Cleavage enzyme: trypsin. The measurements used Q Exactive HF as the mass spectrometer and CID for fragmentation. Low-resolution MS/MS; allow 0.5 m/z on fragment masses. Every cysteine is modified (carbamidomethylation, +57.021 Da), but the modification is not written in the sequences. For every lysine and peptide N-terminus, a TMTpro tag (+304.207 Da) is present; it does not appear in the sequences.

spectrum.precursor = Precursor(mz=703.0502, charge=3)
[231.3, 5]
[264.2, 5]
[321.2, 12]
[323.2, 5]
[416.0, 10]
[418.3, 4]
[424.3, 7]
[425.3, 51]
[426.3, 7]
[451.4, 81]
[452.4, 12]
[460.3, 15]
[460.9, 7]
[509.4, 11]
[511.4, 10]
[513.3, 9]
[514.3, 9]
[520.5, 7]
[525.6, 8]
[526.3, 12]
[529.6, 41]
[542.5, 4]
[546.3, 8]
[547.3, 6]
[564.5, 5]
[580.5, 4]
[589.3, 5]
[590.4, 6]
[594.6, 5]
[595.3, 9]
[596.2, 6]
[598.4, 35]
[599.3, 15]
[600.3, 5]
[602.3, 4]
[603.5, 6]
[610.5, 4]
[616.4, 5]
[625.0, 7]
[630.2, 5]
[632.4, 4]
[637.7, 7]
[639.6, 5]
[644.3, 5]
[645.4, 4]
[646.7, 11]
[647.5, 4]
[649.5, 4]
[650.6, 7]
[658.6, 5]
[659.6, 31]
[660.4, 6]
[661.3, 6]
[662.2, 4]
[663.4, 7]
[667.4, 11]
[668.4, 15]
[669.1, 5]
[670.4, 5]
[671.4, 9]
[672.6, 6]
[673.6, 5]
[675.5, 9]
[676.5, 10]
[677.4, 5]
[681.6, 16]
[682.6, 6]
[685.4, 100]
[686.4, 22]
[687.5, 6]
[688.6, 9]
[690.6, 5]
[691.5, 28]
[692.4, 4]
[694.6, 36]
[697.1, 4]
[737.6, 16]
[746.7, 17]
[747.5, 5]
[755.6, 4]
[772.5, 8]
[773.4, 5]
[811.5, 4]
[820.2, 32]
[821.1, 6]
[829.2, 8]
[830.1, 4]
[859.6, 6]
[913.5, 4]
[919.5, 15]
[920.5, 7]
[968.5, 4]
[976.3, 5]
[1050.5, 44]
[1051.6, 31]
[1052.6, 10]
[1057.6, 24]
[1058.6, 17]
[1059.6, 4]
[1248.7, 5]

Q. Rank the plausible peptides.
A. LQSAGSAMPTSSSFK
Est. probability: 0.99
Lower-ranked matches: none in contention

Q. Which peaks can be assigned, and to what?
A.
418.3 → b1
451.4 → y1 or b7-H2O++
460.3 → b7++
529.6 → y7++
546.3 → b2
598.4 → y2
599.3 → y2 13C
659.6 → b11-H2O++
667.4 → y3-H2O
668.4 → b11++ or y3-NH3
685.4 → y3
772.5 → y4
820.2 → b14-H2O++
859.6 → y5
919.5 → b7
920.5 → b7 13C
1050.5 → b8
1051.6 → b8 13C
1057.6 → y7
1058.6 → y7 13C
1248.7 → b10

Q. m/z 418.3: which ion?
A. The peak at m/z 418.3 is the ion b1, which here means the first residue (L), charge 1+.